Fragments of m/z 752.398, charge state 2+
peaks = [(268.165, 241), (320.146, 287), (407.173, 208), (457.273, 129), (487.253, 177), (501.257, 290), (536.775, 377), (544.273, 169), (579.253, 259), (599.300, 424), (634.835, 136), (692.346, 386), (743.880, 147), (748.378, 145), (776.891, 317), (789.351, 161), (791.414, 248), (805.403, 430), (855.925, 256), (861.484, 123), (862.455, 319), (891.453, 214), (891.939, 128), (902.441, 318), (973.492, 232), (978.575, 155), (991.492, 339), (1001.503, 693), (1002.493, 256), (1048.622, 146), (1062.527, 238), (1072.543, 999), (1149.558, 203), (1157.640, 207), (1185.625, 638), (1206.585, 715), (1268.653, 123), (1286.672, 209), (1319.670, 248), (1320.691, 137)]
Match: ALLGSAEAVLSDETK
Confidence: confident
PTMs: none | Molecular formula: C64H110N16O25 | Calculated monoisotopic mass: 1502.7828 Da | Bond coverage: 8 of 14 | Order not shown by the fragments: A1-L2, L10-K15
Annotated peaks: y6+ at 692.346 | y7+ at 791.414 | y8+ at 862.455 | y9+ at 991.492 | y10+ at 1062.527 | y11+ at 1149.558 | y12+ at 1206.585 | y13+ at 1319.670 | y9-H2O+ at 973.492 | precursor-NH3++ at 743.880

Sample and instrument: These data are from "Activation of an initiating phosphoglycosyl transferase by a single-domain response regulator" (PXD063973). The material is from Myxococcus xanthus DK 1622. The sample: strain: DK1622 background; material: cells. Proteolytic enzyme: trypsin. Spectra were acquired by HCD fragmentation; the instrument was Orbitrap Exploris 480.